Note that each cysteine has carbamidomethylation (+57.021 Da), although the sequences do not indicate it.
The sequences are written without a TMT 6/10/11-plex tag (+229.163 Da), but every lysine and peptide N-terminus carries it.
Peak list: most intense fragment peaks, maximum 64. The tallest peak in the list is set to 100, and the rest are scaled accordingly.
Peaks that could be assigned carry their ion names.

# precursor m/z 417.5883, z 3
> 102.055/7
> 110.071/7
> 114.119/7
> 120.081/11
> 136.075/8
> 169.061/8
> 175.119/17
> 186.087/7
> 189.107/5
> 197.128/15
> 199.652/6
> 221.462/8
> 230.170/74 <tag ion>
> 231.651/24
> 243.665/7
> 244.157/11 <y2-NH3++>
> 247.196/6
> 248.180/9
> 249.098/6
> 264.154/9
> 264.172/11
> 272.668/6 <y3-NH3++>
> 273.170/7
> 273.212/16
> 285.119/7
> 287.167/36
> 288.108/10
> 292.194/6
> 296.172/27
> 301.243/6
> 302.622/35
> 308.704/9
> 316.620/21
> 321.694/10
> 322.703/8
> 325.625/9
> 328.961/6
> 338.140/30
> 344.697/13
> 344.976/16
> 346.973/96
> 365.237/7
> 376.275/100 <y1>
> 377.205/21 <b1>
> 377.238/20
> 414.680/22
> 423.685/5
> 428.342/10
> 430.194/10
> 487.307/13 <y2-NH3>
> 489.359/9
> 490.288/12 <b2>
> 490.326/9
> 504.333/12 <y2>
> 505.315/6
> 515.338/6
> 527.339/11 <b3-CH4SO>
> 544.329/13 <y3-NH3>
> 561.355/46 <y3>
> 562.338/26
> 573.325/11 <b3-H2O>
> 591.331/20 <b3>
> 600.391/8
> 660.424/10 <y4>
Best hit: M(+15.99)ITVGQK (prob. 0.99)
Molecular formula: C49[13C]8H101N11[15N]2O15S
Calculated mass: 1249.7470 Da
Precursor mass error: -3.1 ppm
Bond coverage: 6 of 6
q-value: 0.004
Protein match: Alkyl hydroperoxide reductase C (DQK91_16965, A0A6P1ZCI2)
Position in protein: 39-45
Species: Oceanidesulfovibrio marinus
Specificity: one end was not made by the enzyme

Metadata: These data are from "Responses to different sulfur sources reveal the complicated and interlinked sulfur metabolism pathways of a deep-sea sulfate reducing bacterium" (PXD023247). Species: Oceanidesulfovibrio marinus. Sample details: run type: fraction series; strain: CS1; material: cells. The digesting enzyme was trypsin. The instrument was Q Exactive Plus, and the fragmentation method was HCD.